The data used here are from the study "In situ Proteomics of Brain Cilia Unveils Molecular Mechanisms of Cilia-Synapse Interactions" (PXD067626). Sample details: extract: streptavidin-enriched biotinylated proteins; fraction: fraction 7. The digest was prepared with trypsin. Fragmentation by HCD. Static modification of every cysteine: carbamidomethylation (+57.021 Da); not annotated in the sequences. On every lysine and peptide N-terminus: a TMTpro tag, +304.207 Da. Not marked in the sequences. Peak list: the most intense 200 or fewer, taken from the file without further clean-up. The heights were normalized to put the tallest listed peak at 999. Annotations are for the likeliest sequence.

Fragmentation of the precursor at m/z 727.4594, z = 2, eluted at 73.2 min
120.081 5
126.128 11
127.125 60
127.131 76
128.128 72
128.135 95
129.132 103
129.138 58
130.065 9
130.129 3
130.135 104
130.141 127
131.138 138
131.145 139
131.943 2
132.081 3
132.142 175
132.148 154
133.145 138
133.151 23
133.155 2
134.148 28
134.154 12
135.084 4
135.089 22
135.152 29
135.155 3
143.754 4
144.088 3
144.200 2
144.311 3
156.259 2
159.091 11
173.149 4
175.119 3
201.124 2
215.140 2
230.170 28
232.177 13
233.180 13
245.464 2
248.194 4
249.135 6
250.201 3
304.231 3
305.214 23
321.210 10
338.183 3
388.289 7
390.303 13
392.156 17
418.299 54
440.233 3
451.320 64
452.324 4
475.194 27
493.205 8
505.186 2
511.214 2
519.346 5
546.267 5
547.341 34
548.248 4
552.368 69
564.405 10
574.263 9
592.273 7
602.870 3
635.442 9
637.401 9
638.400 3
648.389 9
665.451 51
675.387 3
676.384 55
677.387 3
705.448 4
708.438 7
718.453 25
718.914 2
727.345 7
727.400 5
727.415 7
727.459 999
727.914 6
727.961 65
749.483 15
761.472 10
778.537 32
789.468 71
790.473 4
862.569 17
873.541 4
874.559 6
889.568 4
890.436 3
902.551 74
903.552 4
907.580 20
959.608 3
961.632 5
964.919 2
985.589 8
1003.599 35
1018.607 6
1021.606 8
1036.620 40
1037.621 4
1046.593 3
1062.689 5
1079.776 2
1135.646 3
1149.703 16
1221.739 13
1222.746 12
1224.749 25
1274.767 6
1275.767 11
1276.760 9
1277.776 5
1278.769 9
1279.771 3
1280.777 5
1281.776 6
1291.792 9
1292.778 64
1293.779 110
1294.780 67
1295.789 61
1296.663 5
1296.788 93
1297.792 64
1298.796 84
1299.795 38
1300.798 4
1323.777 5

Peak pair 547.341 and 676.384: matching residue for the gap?
The match is glutamate (E): gap 129.043, residue mass 129.043.

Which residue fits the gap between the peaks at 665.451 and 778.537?
The step is 113.086; leucine or isoleucine (L/I) has residue mass 113.084 and matches it.

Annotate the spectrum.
[(451.320, "y1 +K"), (552.368, "y2 +T"), (665.451, "y3 +L"), (778.537, "y4 +L"), (907.580, "y5 +E"), (1036.620, "y6 +E"), (418.299, "b1 +L"), (547.341, "b2 +E"), (676.384, "b3 +E"), (789.468, "b4 +L"), (902.551, "b5 +L"), (1003.599, "b6 +T"), (889.568, "y5-H2O"), (1018.607, "y6-H2O"), (985.589, "b6-H2O"), (390.303, "a1"), (519.346, "a2"), (648.389, "a3"), (761.472, "a4"), (874.559, "a5"), (718.453, "p-H2O++"), (727.459, "p++"), (215.140, "internal LT"), (305.214, "whole tag"), (126.128, "tag reporter"), (127.125, "tag reporter"), (127.131, "tag reporter"), (128.128, "tag reporter"), (128.135, "tag reporter"), (129.132, "tag reporter"), (129.138, "tag reporter"), (130.129, "tag reporter"), (130.135, "tag reporter"), (130.141, "tag reporter"), (131.138, "tag reporter"), (131.145, "tag reporter"), (132.142, "tag reporter"), (132.148, "tag reporter"), (133.145, "tag reporter"), (133.151, "tag reporter"), (133.155, "tag reporter"), (134.148, "tag reporter"), (134.154, "tag reporter"), (135.152, "tag reporter"), (135.155, "tag reporter"), (452.324, "y1 13C"), (677.387, "b3 13C"), (727.961, "p++ 13C"), (790.473, "b4 13C"), (903.552, "b5 13C"), (1037.621, "y6 13C")]

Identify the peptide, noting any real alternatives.
LEELLTK
Reliability: high, 90%
Alternatives: LEELITK [very low, 5%]
The sequence fits with Ile and with Leu.